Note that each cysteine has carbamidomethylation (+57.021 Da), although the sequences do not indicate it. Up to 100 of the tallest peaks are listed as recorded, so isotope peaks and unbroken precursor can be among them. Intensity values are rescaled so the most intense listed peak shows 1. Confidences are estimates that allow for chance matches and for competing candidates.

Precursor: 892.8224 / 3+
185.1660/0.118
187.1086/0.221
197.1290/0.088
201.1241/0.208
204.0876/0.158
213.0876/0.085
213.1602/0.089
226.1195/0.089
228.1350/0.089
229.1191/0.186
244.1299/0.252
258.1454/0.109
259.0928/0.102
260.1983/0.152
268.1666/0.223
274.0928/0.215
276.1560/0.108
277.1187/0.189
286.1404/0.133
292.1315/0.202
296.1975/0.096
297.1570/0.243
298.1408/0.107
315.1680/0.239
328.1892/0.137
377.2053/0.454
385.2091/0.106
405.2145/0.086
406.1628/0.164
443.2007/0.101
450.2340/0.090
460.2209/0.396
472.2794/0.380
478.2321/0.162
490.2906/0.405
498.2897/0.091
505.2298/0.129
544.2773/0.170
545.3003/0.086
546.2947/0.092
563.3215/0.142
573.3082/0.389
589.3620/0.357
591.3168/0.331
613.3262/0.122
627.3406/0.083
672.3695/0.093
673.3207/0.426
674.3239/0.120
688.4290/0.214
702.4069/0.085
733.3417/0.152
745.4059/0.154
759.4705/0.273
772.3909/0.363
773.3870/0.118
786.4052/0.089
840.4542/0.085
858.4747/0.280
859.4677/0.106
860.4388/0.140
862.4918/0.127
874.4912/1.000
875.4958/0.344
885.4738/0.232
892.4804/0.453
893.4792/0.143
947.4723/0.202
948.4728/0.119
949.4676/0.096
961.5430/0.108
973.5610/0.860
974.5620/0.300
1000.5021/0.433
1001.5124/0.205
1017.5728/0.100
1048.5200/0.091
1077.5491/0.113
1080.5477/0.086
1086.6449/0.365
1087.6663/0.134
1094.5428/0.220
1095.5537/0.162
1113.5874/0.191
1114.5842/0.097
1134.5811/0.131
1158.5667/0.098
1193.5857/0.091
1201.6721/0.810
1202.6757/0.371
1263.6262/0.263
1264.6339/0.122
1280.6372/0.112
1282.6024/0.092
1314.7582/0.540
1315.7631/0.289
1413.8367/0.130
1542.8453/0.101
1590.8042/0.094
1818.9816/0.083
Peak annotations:
* 276.1560 = y2+ +EK
* 377.2053 = y3+ +T
* 490.2906 = y4+ +L
* 589.3620 = y5+ +V
* 688.4290 = y6+ +V
* 759.4705 = y7+ +A
* 874.4912 = y8+ +D
* 973.5610 = y9+ +V
* 1086.6449 = y10+ +L
* 1201.6721 = y11+ +D
* 1314.7582 = y12+ +L
* 1413.8367 = y13+ +V
* 1818.9816 = y16+ +FEE
* 187.1086 = b2+ +SV
* 244.1299 = b3+ +G
* 315.1680 = b4+ +A
* 478.2321 = b5+ +Y
* 591.3168 = b6+ +L
* 858.4747 = b9+ +PAV
* 1134.5811 = b11+ +FE
* 1263.6262 = b12+ +E
* 1590.8042 = b15+ +VLD
* 258.1454 = y2-H2O+
* 472.2794 = y4-H2O+
* 226.1195 = b3-H2O+
* 297.1570 = b4-H2O+
* 460.2209 = b5-H2O+
* 573.3082 = b6-H2O+
* 450.2340 = a5+
* 563.3215 = a6+
* 185.1660 = internal-VL-CO
* 201.1241 = internal-EV-CO
* 213.1602 = internal-VL
* 228.1350 = internal-VGA
* 229.1191 = internal-EV
* 259.0928 = internal-EE
* 268.1666 = internal-PAV
* 277.1187 = internal-FE
* 286.1404 = internal-VDA
* 292.1315 = internal-GAY
* 328.1892 = internal-VLD
* 385.2091 = internal-VDAV
* 405.2145 = internal-GAYL
* 406.1628 = internal-FEE
* 505.2298 = internal-VFEE
* 544.2773 = internal-PAVFE
* 673.3207 = internal-PAVFEE
* 674.3239 = internal-PAVFEE M+1
* 875.4958 = y8+ M+1
* 974.5620 = y9+ M+1
* 1202.6757 = y11+ M+1
* 1264.6339 = b12+ M+1
* 1315.7631 = y12+ M+1
Leading candidate: SVGAYLPAVFEEVLDLVDAVVLTEK 0.99
Modified residues: none
Calculated mass: 2675.4310 Da
Precursor mass error: +5.4 ppm
Matched intensity: 67%
Backbone bonds with an ion: 19 of 24
Protein match: Major vault protein (MVP, F6Q698)
Location: 222-246
Species: Equus caballus
Measured neutral mass: 2675.445 Da
Stretches of unproven order: S1-V2, P7-V9, F10-E11, E24-K25

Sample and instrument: Origin (species): Equus caballus. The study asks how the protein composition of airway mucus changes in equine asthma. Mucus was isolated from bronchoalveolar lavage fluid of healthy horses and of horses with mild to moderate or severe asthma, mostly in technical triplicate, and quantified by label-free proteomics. Sample conditions: material: airway mucus from bronchoalveolar lavage fluid; extract: Alcian Blue precipitated mucus pellet, FASP tryptic digest. Proteolytic enzyme: trypsin. Acquisition: HCD on Q Exactive HF.